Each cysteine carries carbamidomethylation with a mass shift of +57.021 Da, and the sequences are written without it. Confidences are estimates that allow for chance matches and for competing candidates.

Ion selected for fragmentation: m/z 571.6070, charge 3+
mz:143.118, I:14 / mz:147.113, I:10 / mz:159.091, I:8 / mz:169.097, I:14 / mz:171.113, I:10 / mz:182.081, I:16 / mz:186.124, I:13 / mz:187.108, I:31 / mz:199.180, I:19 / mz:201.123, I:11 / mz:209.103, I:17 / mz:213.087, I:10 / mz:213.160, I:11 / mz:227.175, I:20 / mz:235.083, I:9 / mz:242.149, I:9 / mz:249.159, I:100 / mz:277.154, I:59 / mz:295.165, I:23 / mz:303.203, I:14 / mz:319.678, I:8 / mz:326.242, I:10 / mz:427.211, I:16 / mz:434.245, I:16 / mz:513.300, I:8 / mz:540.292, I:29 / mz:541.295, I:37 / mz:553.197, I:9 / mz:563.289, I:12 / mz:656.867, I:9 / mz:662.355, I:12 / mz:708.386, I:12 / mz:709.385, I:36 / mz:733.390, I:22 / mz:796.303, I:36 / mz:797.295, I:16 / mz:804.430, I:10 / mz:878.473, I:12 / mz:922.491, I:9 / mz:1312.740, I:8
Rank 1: NHGEDWGLAAVEMGVK (prob. 0.99)
Molecular formula: C74H113N21O24S
Error: +0.2 ppm
Cleavages seen: 9 of 15
Taxon: Madurella mycetomatis
Precursor neutral mass: 1711.799 Da
Termini: one end was not made by the enzyme
Order taken from the database: N1-D5, W6-G7, G14-V15
Ion assignments:
b(7): 796.30
y(7): 733.39
y(4): 434.25
y(3): 303.20
y(5): 563.29
y(6): 662.36
y(1): 147.11
y(8): 804.43
b(2)-NH3: 235.08
b(5): 553.20
int(GLA): 242.15
imm(W): 159.09

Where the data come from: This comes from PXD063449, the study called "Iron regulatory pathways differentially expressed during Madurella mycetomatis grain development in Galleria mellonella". Taxonomy: Madurella mycetomatis. Sample details: strain: MM55; material: mycelia; treatment: iron limitation; time: 7 days; medium: iron-deplete yeast nitrogen base with glucose and glutamine, pH 6.5; extract: SDS lysate, FASP tryptic digest. The protein sample was treated with trypsin for digestion. Spectra from Q Exactive, fragmentation method HCD.